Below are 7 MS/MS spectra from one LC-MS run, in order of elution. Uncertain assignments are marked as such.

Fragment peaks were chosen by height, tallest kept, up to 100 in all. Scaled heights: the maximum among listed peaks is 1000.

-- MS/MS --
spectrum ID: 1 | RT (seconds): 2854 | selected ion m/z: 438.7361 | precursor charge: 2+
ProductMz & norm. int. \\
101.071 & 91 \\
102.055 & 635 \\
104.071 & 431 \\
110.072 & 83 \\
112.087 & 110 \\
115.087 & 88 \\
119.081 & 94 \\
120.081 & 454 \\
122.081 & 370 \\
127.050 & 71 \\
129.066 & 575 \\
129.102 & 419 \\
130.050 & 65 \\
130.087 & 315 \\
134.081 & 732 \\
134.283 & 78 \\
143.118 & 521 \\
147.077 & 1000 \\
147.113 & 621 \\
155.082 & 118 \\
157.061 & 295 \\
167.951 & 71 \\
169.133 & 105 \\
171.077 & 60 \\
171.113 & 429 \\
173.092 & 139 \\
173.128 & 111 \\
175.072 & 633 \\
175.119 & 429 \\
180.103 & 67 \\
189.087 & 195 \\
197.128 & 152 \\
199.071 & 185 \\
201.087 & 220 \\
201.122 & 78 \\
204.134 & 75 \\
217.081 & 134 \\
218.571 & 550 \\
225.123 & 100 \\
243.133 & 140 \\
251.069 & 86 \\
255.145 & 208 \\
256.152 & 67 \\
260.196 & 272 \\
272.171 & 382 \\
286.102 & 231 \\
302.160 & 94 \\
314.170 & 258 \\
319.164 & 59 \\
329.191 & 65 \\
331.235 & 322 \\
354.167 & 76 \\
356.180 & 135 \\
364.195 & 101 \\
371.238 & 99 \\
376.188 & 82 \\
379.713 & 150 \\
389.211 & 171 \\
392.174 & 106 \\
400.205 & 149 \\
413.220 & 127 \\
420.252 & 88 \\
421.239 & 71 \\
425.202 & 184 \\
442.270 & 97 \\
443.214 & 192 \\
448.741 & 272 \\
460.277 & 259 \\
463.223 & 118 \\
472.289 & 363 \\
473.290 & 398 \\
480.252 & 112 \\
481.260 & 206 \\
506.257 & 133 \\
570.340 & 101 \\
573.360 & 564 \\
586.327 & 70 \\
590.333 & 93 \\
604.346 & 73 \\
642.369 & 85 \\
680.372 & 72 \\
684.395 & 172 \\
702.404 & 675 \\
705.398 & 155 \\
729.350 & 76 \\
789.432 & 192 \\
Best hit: SSELQ[Deamidated]AIK
Est. probability: 0.99
Order not fixed by the main ion series: none
Peak assignments:
147.11,y_1
260.20,y_2
331.24,y_3
460.28,y_4
573.36,y_5
702.40,y_6
789.43,y_7
175.07,b_2
129.10,y_1-18
130.09,y_1-17
684.40,y_6-18
157.06,b_2-18
286.10,b_3-18
147.08,a_2
314.17,internal LQ[Deamidated]A
443.21,internal ELQ[Deamidated]A
102.06,imm E

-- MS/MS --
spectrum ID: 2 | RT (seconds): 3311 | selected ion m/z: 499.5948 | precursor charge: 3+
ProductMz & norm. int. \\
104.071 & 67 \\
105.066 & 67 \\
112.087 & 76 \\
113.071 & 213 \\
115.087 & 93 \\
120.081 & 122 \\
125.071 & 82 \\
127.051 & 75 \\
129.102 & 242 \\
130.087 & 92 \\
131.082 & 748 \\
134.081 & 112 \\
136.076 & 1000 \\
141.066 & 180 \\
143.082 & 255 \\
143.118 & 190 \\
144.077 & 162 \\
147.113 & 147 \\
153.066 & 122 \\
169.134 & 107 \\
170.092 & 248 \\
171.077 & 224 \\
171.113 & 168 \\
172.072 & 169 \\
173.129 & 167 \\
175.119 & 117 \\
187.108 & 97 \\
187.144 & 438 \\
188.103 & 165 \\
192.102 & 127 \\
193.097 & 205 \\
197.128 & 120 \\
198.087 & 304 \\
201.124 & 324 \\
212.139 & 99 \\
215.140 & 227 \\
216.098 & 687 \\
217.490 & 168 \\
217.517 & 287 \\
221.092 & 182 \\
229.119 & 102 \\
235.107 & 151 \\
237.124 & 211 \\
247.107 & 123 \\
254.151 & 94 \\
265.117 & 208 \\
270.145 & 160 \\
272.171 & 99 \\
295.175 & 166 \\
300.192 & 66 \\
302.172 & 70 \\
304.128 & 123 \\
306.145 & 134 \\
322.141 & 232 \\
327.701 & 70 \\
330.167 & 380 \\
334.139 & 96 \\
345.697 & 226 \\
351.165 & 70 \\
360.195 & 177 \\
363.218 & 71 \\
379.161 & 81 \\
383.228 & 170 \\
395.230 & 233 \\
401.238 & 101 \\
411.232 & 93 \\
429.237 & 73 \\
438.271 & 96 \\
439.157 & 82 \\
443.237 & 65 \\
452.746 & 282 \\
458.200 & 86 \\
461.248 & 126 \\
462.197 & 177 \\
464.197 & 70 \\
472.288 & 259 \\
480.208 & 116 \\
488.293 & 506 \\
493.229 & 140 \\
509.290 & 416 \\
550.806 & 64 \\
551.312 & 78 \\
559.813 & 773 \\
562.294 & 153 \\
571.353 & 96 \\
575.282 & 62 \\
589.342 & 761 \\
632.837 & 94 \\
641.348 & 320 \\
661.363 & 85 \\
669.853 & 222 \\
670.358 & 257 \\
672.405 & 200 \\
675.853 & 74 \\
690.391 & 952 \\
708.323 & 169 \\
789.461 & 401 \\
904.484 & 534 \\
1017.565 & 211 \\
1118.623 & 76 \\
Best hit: [Carbamidomethyl]-TGYTLDVTTGQRK
Est. probability: 0.85
Order not fixed by the main ion series: G10-R12
Peak assignments:
147.11,y_1
488.29,y_4
589.34,y_5
295.18,y_5^2
690.39,y_6
345.70,y_6^2
789.46,y_7
395.23,y_7^2
904.48,y_8
452.75,y_8^2
1017.57,y_9
509.29,y_9^2
1118.62,y_10
559.81,y_10^2
641.35,y_11^2
669.85,y_12^2
216.10,b_2
379.16,b_3
480.21,b_4
708.32,b_6
129.10,y_1-18
130.09,y_1-17
550.81,y_10-18^2
632.84,y_11-17^2
198.09,b_2-18
462.20,b_4-18
575.28,b_5-18
131.08,a_1
188.10,a_2
351.17,a_3
173.13,internal VT-28
187.14,internal TL-28
193.10,internal GY-28
197.13,internal TL-18
201.12,internal VT
215.14,internal TL
221.09,internal GY
229.12,internal LD
237.12,internal YT-28
247.11,internal YT-18
265.12,internal YT
302.17,internal VTT
304.13,internal GYT-18
322.14,internal GYT
330.17,internal TLD
429.24,internal TLDV
443.24,internal TGQR
493.23,internal YTLD
112.09,imm R-17
136.08,imm Y
551.31,y_10-18^2 13C
670.36,y_12^2 13C

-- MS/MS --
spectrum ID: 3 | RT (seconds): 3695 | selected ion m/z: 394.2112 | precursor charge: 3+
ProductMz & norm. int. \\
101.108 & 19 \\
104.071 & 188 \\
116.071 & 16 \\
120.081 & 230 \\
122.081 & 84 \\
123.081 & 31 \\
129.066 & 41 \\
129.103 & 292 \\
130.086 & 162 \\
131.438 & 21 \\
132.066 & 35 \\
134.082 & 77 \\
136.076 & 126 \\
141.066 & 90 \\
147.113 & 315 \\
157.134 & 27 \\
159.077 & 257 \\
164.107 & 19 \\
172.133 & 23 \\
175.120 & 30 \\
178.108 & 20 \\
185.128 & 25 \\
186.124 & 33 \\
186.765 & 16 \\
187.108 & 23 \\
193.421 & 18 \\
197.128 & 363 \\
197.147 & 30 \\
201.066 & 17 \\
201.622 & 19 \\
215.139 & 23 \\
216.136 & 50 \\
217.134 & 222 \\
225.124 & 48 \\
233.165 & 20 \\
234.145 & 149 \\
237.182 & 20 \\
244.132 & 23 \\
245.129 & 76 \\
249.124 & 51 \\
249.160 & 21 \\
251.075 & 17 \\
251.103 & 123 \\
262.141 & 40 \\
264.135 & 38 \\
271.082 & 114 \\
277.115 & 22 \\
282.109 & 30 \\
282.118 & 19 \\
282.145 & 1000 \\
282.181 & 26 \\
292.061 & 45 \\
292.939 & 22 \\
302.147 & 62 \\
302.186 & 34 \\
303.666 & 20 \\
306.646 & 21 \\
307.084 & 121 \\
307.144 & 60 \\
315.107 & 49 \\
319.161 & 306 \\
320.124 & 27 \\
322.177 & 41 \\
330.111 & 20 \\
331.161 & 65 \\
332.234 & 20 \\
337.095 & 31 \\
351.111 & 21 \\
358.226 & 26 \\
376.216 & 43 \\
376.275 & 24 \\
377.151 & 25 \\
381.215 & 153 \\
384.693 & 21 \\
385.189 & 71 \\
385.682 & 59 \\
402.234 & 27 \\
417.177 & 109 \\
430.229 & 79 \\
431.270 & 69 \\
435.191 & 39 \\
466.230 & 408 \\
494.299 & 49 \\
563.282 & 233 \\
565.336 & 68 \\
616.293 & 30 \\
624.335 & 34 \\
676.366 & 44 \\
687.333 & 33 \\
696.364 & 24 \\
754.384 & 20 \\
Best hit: KSDVE[Carbamidomethyl]AIFSK
Est. probability: 0.55
Could also be: [Carbamidomethyl]-KSDVEAIFSK (confidence 0.10)
Positional isomers that this scan does not fully resolve.
Peak assignments, assuming the first:
147.11,y_1
234.15,y_2
381.22,y_3
494.30,y_4
565.34,y_5
216.14,b_2
331.16,b_3
430.23,b_4
616.29,b_5
687.33,b_6
129.10,y_1-18
130.09,y_1-17
101.11,a_1
402.23,a_4
120.08,imm F

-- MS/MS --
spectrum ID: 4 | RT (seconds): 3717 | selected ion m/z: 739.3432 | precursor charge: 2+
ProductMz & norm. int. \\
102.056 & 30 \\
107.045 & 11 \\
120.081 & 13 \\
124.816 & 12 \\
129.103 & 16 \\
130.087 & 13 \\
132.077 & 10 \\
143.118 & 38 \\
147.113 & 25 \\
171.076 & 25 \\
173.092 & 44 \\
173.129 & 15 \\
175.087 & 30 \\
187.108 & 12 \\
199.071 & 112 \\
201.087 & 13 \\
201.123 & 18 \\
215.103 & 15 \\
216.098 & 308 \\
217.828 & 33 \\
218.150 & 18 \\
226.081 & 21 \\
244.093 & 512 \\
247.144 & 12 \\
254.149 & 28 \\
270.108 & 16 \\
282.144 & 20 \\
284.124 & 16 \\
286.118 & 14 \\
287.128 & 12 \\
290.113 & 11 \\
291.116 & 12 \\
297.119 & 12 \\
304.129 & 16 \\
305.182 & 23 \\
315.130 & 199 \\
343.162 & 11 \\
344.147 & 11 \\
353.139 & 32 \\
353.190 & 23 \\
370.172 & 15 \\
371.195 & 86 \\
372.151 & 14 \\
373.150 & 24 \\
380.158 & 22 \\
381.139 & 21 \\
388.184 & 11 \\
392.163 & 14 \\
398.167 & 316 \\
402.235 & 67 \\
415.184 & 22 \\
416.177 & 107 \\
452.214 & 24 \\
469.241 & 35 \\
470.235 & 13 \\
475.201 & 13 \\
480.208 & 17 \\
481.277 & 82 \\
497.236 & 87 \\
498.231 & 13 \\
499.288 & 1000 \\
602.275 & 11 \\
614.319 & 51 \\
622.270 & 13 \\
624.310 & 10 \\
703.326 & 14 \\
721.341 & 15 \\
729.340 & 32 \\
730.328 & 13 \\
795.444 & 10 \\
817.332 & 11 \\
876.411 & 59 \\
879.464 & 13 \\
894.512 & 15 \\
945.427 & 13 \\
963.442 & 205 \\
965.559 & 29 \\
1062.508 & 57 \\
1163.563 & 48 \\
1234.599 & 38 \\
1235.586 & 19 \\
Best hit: [Carbamidomethyl]-GEATVSFDDPPSAK
Est. probability: 0.60
Could also be: GE[Carbamidomethyl]ATVSFDDPPSAK (confidence 0.10)
Positional isomers that this scan does not fully resolve.
Peak assignments, assuming the first:
147.11,y_1
218.15,y_2
305.18,y_3
402.24,y_4
499.29,y_5
614.32,y_6
729.34,y_7
876.41,y_8
963.44,y_9
1062.51,y_10
1163.56,y_11
1234.60,y_12
244.09,b_2
315.13,b_3
416.18,b_4
602.28,b_6
129.10,y_1-18
130.09,y_1-17
201.12,y_2-17
481.28,y_5-18
945.43,y_9-18
226.08,b_2-18
297.12,b_3-18
398.17,b_4-18
497.24,b_5-18
216.10,a_2
388.18,a_4
173.09,internal AT
187.11,internal VS
201.09,internal EA
282.14,internal PPS
102.06,imm E
120.08,imm F

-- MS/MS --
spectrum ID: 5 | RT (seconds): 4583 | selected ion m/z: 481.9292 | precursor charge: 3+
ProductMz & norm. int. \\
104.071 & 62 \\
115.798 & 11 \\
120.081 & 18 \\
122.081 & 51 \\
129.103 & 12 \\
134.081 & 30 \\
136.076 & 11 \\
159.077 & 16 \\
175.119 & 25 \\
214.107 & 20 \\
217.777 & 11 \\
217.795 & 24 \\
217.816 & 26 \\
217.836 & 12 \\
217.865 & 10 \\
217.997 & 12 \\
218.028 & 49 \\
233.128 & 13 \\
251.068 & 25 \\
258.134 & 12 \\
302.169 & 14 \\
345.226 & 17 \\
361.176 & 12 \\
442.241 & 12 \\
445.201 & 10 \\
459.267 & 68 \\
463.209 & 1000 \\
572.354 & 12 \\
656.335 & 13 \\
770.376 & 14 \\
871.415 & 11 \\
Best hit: DAERAINTLNGLR picked at isotope +1
Est. probability: 0.90
Order not fixed by the main ion series: D1-I6, G11-L12
Peak assignments:
175.12,y_1
345.23,y_3
459.27,y_4
572.35,y_5
656.34,b_6
770.38,b_7
871.42,b_8
442.24,y_4-17
159.08,a_2

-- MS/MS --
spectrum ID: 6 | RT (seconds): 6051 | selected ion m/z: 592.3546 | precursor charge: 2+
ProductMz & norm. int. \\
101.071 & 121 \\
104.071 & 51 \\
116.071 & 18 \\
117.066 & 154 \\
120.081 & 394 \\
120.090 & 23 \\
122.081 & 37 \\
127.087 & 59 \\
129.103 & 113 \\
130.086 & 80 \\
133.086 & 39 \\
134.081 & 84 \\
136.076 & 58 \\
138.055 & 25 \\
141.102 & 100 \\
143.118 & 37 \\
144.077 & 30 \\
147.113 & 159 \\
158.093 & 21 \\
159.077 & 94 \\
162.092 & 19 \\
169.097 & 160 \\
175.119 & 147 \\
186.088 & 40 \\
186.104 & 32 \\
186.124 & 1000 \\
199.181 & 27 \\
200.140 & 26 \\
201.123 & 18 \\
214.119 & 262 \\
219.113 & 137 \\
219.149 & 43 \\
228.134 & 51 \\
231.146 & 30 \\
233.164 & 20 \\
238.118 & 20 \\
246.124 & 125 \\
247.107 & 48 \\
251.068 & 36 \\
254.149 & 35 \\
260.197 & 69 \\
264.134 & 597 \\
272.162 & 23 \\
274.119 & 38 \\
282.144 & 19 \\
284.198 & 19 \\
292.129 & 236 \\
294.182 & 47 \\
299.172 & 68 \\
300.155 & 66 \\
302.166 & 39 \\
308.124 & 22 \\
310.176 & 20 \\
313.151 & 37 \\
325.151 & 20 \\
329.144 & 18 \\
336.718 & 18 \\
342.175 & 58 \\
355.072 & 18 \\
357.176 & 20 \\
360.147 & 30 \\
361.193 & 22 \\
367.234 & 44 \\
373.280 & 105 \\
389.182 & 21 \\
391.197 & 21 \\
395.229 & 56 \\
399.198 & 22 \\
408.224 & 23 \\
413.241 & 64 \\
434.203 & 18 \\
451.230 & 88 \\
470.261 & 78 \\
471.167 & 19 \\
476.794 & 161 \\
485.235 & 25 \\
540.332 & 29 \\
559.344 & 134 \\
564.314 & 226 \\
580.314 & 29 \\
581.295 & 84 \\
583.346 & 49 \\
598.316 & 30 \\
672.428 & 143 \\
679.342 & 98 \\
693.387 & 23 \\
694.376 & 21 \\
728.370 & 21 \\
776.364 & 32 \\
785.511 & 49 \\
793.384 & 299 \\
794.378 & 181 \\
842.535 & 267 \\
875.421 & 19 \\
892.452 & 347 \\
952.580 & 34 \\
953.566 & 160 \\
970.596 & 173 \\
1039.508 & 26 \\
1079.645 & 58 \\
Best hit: NVQGIIE[Carbamidomethyl]ILK
Est. probability: 0.90
Order not fixed by the main ion series: N1-V2
Peak assignments:
147.11,y_1
260.20,y_2
373.28,y_3
559.34,y_4
672.43,y_5
336.72,y_5^2
785.51,y_6
842.54,y_7
970.60,y_8
214.12,b_2
342.18,b_3
399.20,b_4
129.10,y_1-18
130.09,y_1-17
952.58,y_8-18
953.57,y_8-17
476.79,y_8-18^2
325.15,b_3-17
186.12,a_2
583.35,parent-18^2
284.20,internal GII
299.17,internal QGI
395.23,internal IIE[Carbamidomethyl]-18
413.24,internal IIE[Carbamidomethyl]
470.26,internal GIIE[Carbamidomethyl]
101.07,imm Q

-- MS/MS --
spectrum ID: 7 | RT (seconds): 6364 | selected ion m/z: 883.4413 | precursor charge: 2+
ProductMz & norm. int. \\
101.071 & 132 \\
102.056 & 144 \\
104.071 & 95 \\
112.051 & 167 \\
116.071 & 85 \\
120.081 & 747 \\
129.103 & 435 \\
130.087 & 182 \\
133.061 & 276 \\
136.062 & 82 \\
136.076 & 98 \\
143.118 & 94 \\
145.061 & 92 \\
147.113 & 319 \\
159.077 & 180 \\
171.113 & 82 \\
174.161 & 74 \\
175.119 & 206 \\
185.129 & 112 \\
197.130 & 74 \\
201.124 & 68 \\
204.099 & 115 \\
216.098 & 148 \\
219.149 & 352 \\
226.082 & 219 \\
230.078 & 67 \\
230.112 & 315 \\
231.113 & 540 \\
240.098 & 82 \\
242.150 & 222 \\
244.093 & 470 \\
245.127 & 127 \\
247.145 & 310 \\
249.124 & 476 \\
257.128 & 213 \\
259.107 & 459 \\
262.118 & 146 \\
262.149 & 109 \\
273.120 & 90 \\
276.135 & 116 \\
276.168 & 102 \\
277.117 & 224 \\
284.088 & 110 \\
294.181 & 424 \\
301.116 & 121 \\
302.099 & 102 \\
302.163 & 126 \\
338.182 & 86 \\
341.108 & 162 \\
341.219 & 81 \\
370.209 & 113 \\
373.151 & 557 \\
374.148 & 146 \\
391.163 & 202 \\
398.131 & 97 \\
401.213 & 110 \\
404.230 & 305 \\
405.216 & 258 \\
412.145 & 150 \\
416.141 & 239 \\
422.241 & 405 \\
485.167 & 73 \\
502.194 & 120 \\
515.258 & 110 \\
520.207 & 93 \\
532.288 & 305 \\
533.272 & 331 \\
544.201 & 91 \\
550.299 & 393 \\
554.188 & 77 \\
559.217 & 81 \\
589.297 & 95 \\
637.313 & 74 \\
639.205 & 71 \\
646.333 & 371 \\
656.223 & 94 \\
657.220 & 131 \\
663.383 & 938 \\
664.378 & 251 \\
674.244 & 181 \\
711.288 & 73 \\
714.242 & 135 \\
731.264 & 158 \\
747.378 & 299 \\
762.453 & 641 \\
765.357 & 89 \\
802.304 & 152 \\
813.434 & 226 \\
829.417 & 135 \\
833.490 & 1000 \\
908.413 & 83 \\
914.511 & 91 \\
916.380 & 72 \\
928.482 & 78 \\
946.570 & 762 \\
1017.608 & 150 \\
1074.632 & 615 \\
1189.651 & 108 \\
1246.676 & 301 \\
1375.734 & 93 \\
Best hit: EFNED[Carbamidomethyl]GALAVLQQFK
Est. probability: 0.70
Peak assignments:
147.11,y_1
294.18,y_2
422.24,y_3
550.30,y_4
663.38,y_5
762.45,y_6
833.49,y_7
946.57,y_8
1017.61,y_9
1074.63,y_10
1246.68,y_11
1375.73,y_12
277.12,b_2
391.16,b_3
520.21,b_4
129.10,y_1-18
130.09,y_1-17
404.23,y_3-18
405.22,y_3-17
532.29,y_4-18
533.27,y_4-17
259.11,b_2-18
373.15,b_3-18
502.19,b_4-18
674.24,b_5-18
731.26,b_6-18
802.30,b_7-18
102.06,a_1
249.12,a_2
143.12,internal AV-28
171.11,internal AV
185.13,internal AL
216.10,internal NE-28
226.08,internal NE-18
230.08,internal D[Carbamidomethyl]G
242.15,internal LQ
244.09,internal NE
262.12,internal FN
276.14,internal QF
284.09,internal ED[Carbamidomethyl]-18
301.12,internal D[Carbamidomethyl]GA
302.10,internal ED[Carbamidomethyl]
341.22,internal VLQ
370.21,internal LQQ
398.13,internal NED[Carbamidomethyl]-18
416.14,internal NED[Carbamidomethyl]
101.07,imm Q
120.08,imm F

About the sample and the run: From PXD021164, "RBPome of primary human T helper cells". The biological source of the sample is Homo sapiens. The study maps RNA-binding proteins (the RBPome) of primary T helper cells by UV crosslinking followed by oligo-dT RNA interactome capture and orthogonal organic phase separation. This human RNA interactome capture subset compares UV-crosslinked with non-crosslinked CD4+ T cell blasts cultured under TH0 conditions from separate donors, plus one induced regulatory T cell sample. Conditions of this sample: material: induced regulatory CD4+ T cells; treatment: UV crosslinking; extract: oligo-dT RNA interactome capture eluate, RNase treated. Enzymatic digestion was performed using trypsin. The instrument was Q Exactive HF, and the fragmentation method was HCD.